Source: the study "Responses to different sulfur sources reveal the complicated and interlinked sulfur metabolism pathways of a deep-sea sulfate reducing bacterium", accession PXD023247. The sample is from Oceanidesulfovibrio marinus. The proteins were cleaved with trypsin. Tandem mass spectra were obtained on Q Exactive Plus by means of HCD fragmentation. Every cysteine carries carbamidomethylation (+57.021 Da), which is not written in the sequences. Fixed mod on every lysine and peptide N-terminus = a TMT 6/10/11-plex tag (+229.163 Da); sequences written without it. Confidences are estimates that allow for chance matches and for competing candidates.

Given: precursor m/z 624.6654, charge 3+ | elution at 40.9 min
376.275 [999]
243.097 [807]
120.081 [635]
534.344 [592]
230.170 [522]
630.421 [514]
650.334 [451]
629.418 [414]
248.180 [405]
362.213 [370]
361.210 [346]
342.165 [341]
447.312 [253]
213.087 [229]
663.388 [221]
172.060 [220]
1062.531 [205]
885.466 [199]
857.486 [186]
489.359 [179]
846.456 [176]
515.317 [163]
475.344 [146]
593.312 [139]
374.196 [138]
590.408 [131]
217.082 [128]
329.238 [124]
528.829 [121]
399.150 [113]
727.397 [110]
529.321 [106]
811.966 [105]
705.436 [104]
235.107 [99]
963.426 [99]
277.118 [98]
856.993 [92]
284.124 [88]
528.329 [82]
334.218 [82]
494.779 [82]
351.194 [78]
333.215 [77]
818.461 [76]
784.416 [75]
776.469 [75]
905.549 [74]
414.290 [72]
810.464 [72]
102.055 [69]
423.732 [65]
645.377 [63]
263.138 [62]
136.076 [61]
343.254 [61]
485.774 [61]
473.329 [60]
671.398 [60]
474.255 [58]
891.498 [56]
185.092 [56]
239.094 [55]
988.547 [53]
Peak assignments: 376.275 -> y_1, 447.312 -> y_2, 534.344 -> y_3, 663.388 -> y_4, 593.312 -> b_3, 650.334 -> b_4, 846.456 -> b_6, 1062.531 -> b_8, 645.377 -> y_4-H2O, 818.461 -> a_6, 102.055 -> Imm-E, 120.081 -> Imm-F, 230.170 -> cleaved tag
Peptide candidates:
#1 FTDGPVTDFESAK | almost certain, 99%
Modifications: only the fixed ones | Formula: C79[13C]8H132N16[15N]2O27 | Monoisotopic mass: 1870.9718 Da | Precursor mass error: +1.4 ppm | Matched intensity: 37% | Specificity: one end was not made by the enzyme | Residues whose order the peaks leave open: F1-D3, P5-V6, T7-D8